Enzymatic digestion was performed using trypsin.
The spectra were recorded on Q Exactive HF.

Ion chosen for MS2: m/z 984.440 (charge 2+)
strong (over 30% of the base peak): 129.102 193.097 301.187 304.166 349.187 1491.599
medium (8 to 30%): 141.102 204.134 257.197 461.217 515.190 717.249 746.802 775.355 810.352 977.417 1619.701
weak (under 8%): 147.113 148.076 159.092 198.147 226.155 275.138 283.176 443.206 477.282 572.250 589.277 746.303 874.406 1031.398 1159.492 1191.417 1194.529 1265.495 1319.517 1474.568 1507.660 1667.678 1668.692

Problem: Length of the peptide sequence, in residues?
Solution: 15 residues long.

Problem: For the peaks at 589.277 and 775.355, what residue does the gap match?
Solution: Gap of 186.078 observed, consistent with residue mass 186.079 for tryptophan (W).

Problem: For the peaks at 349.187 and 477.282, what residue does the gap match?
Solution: With a residue mass of 128.095, lysine (K) matches the gap of 128.095.

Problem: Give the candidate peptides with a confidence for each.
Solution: [Carbamidomethyl]-YKKPEC[Carbamidomethyl]QSDWQC[Carbamidomethyl]PGK (prob. 85%) or other (prob. 15%)

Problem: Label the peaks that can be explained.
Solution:
mz,ion
193.097,a1
1491.599,y12
129.102,y1-H2O
301.187,y3
349.187,b2
775.355,y6
461.217,y4
1619.701,y13
810.352,y13 2+
204.134,y2
717.249,int PEC[Carbamidomethyl]QSD
977.417,y8
515.190,int PEC[Carbamidomethyl]Q
257.197,int KK
1507.660,b11
1474.568,y12-NH3
283.176,y3-H2O
147.113,y1
477.282,b3
443.206,y4-H2O
746.303,y12 2+
589.277,y5
1265.495,y10
159.092,immonium W
874.406,y14 2+
226.155,int KP
572.250,y5-NH3

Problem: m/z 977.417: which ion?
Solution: m/z 977.417 is due to y8, that is, the last 8 residues (SDWQCPGK), charge 1+.

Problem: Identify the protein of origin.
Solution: Antileukoproteinase (SLPI, P03973), residues 46 to 60.